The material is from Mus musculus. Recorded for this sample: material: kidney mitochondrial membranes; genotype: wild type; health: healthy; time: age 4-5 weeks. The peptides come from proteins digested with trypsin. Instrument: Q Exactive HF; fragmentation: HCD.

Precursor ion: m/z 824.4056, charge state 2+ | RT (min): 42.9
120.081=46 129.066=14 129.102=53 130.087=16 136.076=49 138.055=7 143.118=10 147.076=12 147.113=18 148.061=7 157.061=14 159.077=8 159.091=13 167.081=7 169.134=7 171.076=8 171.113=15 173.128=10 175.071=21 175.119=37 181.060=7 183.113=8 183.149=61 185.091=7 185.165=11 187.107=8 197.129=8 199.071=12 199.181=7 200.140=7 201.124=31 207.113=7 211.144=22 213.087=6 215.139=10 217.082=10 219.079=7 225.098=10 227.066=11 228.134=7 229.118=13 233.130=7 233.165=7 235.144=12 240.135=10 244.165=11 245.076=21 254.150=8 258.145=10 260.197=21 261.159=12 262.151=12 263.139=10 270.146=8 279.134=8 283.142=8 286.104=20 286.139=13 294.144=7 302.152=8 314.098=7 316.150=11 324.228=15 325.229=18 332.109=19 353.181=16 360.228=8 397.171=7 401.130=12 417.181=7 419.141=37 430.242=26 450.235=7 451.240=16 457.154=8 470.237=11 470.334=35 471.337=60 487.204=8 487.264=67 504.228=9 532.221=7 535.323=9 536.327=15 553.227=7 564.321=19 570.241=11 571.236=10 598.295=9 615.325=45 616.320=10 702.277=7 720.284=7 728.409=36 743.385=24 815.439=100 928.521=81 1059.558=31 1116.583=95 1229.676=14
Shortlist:
1) SSEDLGMLSIQGPASR, secure, 99%
Mods: none; Molecular formula: C67H114N20O26S; Monoisotopic mass: 1646.7934 Da; Bond coverage: 12 of 15; Protein match: Sarcosine dehydrogenase, mitochondrial (Sardh, Q99LB7); Protein's organism: Mus musculus
Ion assignments: 147.076 a2, 157.061 b2-H2O, 175.071 b2, 175.119 y1, 262.151 y2, 283.142 int. QGP, 286.104 b3-H2O, 286.139 int. DLG, 302.152 int. LGM, 314.098 int. SED-H2O, 332.109 int. SED, 401.130 b4-H2O, 417.181 int. DLGM, 419.141 b4, 430.242 y4, 470.237 y5-NH3, 487.264 y5, 504.228 a5, 532.221 b5, 571.236 b6-H2O, 598.295 y6-NH3, 615.325 y6, 702.277 b7-H2O, 720.284 b7, 728.409 y7, 815.439 y8, 928.521 y9, 1059.558 y10, 1116.583 y11, 1229.676 y12